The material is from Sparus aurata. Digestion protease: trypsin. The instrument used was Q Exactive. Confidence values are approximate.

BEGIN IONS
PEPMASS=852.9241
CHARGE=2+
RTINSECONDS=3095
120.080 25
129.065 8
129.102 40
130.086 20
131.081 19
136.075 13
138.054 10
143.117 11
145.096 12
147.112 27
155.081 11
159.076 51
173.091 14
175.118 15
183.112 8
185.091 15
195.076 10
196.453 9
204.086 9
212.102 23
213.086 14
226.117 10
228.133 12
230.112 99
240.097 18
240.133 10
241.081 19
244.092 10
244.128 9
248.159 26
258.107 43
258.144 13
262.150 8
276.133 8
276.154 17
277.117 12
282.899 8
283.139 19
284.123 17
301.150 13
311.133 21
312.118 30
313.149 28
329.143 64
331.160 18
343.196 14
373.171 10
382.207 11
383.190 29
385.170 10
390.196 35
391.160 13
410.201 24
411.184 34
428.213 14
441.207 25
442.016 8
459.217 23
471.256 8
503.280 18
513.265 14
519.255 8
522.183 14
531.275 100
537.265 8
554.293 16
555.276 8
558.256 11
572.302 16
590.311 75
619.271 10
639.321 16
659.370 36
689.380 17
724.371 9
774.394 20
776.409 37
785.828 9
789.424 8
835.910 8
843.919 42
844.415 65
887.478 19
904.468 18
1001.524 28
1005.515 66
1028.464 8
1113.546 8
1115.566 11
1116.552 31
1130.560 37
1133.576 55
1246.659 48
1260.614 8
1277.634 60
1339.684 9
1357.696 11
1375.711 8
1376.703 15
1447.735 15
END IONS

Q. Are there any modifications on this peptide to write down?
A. No reportable modification.

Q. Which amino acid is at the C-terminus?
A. Lysine, written K.

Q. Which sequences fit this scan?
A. QEAVFENLDKPGETK - almost certain

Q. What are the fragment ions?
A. immonium F 120.080, y1-H2O 129.102, y1-NH3 130.086, y1 147.112, int(PG) 155.081, int(NL) 228.133, a2 230.112, b2-H2O 240.097, b2-NH3 241.081, int(EN) 244.092, int(DK) 244.128, y2 248.159, b2 258.107, int(FE) 277.117, int(PGE) 284.123, a3 301.150, b3-H2O 311.133, b3-NH3 312.118, b3 329.143, int(PGET) 385.170, int(FEN) 391.160, b4-H2O 410.201, b4-NH3 411.184, b4 428.213, int(NLDK) 471.256, y5-H2O 513.265, y5 531.275, b5-NH3 558.256, y11(2+) 639.321, y6 659.370, y13(2+) 724.371, y7 774.394, p-H2O(2+) 843.919, p-NH3(2+) 844.415, y8 887.478, y9 1001.524, b9-H2O 1028.464, y10-NH3 1113.546, y10 1130.560, y11-NH3 1260.614, y11 1277.634, y12 1376.703, y13 1447.735
Another precursor seems to contribute: SAATQLQTQSVSLNEK, 2+, precursor 852.94. Ions: b2 159.076, y2 276.154, b4 331.160, y3 390.196, b5 459.217, y4 503.280, b6 572.302, y5 590.311, y6 689.380, y7 776.409, y8 904.468, y9 1005.515, b11 1115.566, y10 1133.576, y11 1246.659